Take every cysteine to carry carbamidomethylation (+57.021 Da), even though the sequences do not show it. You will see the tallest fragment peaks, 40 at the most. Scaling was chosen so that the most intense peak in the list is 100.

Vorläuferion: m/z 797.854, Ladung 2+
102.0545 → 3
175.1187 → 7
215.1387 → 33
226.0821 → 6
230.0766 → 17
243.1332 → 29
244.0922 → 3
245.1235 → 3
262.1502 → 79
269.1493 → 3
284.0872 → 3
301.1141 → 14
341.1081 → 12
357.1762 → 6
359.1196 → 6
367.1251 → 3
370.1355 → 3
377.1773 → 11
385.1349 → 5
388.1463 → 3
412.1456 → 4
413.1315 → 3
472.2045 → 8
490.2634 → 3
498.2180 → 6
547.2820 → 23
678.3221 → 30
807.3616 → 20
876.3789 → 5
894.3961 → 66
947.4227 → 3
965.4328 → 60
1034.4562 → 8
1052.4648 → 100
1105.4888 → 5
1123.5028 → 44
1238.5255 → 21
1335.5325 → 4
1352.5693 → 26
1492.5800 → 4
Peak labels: 102.0545 is Imm-E | 175.1187 is y1 | 215.1387 is a2 | 226.0821 is internal EN-H2O | 230.0766 is internal ND | 243.1332 is b2 | 244.0922 is internal EN | 245.1235 is y2-NH3 | 262.1502 is y2 | 301.1141 is internal NDA | 341.1081 is internal END-H2O | 357.1762 is b3 | 359.1196 is internal END | 377.1773 is y3 | 388.1463 is internal NDAS | 472.2045 is b4 | 490.2634 is y4 | 547.2820 is y5 | 678.3221 is y6 | 807.3616 is y7 | 876.3789 is y8-H2O | 894.3961 is y8 | 947.4227 is y9-H2O | 965.4328 is y9 | 1034.4562 is y10-H2O | 1052.4648 is y10 | 1105.4888 is y11-H2O | 1123.5028 is y11 | 1238.5255 is y12 | 1335.5325 is y13-NH3 | 1352.5693 is y13
Rank 1: LENDASASEMGLDSR
Confidence in the match: high, 99%
Theoretical neutral mass: 1593.6941 Da | Backbone bonds with an ion: 13 of 14 | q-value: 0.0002 | Residues the ladder does not order: L1-E2

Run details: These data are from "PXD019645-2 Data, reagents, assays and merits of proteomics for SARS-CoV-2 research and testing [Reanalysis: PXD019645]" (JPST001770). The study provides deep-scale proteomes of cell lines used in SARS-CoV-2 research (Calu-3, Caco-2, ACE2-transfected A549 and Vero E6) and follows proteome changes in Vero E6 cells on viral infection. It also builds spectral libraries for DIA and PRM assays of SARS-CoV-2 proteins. Digestion: trypsin. MS instrument: Orbitrap Fusion Lumos.